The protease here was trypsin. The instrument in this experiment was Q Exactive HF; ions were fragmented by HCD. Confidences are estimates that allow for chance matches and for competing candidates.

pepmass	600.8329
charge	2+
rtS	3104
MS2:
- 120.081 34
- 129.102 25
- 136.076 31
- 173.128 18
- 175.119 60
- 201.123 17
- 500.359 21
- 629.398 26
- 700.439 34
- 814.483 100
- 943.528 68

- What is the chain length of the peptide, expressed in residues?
  11 residues long.

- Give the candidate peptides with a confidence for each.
  SGLENAEVLIR [99%]

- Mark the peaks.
  175.119 (y1), 500.359 (y4), 629.398 (y5), 700.439 (y6), 814.483 (y7), 943.528 (y8)